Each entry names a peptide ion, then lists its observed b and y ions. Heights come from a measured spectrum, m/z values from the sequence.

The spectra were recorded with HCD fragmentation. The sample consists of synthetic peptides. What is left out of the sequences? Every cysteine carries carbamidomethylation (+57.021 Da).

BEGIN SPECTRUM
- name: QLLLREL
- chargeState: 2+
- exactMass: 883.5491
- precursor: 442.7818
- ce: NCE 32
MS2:
132.102 → 60 (y1)
242.150 → 40 (b2)
312.713 → 20 (b5++)
322.211 → 30 (y5++)
355.234 → 20 (b3)
377.235 → 320 (b6++)
417.246 → 400 (y3)
530.330 → 840 (y4)
643.414 → 1000 (y5)
756.498 → 120 (y6)
END SPECTRUM

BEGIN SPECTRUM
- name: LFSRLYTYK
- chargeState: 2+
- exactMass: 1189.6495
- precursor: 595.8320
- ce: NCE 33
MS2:
147.113 → 1000 (y1)
261.160 → 120 (b2)
310.176 → 380 (y2)
411.224 → 180 (y3)
504.293 → 90 (b4)
539.290 → 80 (y8++)
617.377 → 140 (b5)
780.440 → 280 (b6)
881.488 → 690 (b7)
930.504 → 370 (y7)
1044.551 → 400 (b8)
1077.573 → 330 (y8)
END SPECTRUM

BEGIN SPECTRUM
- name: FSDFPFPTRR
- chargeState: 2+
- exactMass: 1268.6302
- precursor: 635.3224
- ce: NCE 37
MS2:
175.119 → 340 (y1)
235.108 → 140 (b2)
338.698 → 50 (y5++)
350.135 → 350 (b3)
387.224 → 360 (y6++)
432.268 → 10 (y3)
460.759 → 1000 (y7++)
497.203 → 10 (b4)
518.272 → 30 (y8++)
529.320 → 190 (y4)
561.788 → 60 (y9++)
594.256 → 20 (b5)
676.389 → 70 (y5)
773.442 → 170 (y6)
920.510 → 30 (y7)
1095.526 → 30 (b9)
1122.569 → 10 (y9)
END SPECTRUM

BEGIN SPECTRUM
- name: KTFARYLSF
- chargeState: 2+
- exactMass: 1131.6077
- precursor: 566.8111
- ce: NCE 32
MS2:
166.086 → 210 (y1)
230.150 → 70 (b2)
253.118 → 190 (y2)
377.218 → 10 (b3)
384.214 → 10 (b6++)
440.756 → 70 (b7++)
484.272 → 80 (b8++)
604.357 → 30 (b5)
685.367 → 60 (y5)
756.404 → 210 (y6)
767.420 → 30 (b6)
880.504 → 90 (b7)
903.472 → 760 (y7)
967.536 → 40 (b8)
1004.520 → 1000 (y8)
END SPECTRUM

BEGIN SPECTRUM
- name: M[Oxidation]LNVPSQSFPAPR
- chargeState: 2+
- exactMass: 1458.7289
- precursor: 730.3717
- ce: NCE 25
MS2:
261.127 → 200 (b2)
272.172 → 30 (y2)
343.209 → 10 (y3)
375.170 → 180 (b3)
440.262 → 90 (y4)
474.238 → 370 (b4)
493.756 → 40 (y9++)
543.291 → 20 (y10++)
587.330 → 20 (y5)
674.362 → 40 (y6)
889.453 → 30 (y8)
986.505 → 1000 (y9)
1020.482 → 20 (b9)
1085.574 → 80 (y10)
1199.617 → 130 (y11)
END SPECTRUM

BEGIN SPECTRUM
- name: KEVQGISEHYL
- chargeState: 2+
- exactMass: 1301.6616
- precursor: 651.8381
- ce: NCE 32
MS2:
132.102 → 50 (y1)
258.145 → 120 (b2)
295.165 → 310 (y2)
357.213 → 200 (b3)
432.224 → 360 (y3)
485.272 → 70 (b4)
504.759 → 1000 (b9++)
542.293 → 50 (b5)
561.267 → 70 (y4)
586.291 → 320 (b10++)
648.299 → 230 (y5)
655.377 → 210 (b6)
742.409 → 100 (b7)
761.383 → 50 (y6)
818.404 → 390 (y7)
871.452 → 750 (b8)
946.463 → 200 (y8)
1008.511 → 490 (b9)
1045.531 → 370 (y9)
1174.574 → 220 (y10)
END SPECTRUM

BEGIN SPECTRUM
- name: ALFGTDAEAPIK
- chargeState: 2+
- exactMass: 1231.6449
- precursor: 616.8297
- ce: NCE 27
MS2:
147.113 → 70 (y1)
185.128 → 540 (b2)
260.197 → 10 (y2)
332.197 → 80 (b3)
357.250 → 300 (y3)
389.218 → 30 (b4)
422.724 → 40 (y8++)
428.287 → 210 (y4)
490.266 → 20 (b5)
524.769 → 350 (y10++)
557.329 → 90 (y5)
581.311 → 40 (y11++)
628.366 → 210 (y6)
743.393 → 310 (y7)
844.441 → 330 (y8)
901.463 → 1000 (y9)
1048.531 → 930 (y10)
END SPECTRUM

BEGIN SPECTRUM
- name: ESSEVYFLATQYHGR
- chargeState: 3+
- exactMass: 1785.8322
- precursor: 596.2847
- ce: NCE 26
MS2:
175.119 → 50 (y1)
217.082 → 190 (b2)
232.140 → 70 (y2)
330.664 → 20 (y5++)
369.199 → 60 (y3)
381.188 → 70 (y6++)
416.707 → 140 (y7++)
473.249 → 300 (y8++)
532.263 → 100 (y4)
546.783 → 440 (y9++)
628.315 → 1000 (y10++)
660.321 → 90 (y5)
677.849 → 340 (y11++)
742.370 → 80 (y12++)
761.369 → 190 (y6)
785.886 → 150 (y13++)
832.406 → 250 (y7)
945.490 → 150 (y8)
1092.558 → 40 (y9)
END SPECTRUM

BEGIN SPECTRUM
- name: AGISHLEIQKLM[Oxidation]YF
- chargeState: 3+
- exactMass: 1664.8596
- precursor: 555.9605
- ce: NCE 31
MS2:
129.066 → 350 (b2)
166.086 → 1000 (y1)
242.150 → 120 (b3)
329.150 → 490 (y2)
354.687 → 140 (b7++)
411.229 → 90 (b8++)
466.241 → 140 (b5)
579.325 → 340 (b6)
595.848 → 220 (b11++)
669.350 → 750 (y10++)
708.367 → 980 (b7)
712.866 → 490 (y11++)
717.364 → 300 (y5)
750.898 → 180 (b13++)
769.408 → 170 (y12++)
797.919 → 770 (y13++)
821.452 → 360 (b8)
845.423 → 200 (y6)
949.510 → 410 (b9)
958.507 → 130 (y7)
1200.633 → 130 (y9)
END SPECTRUM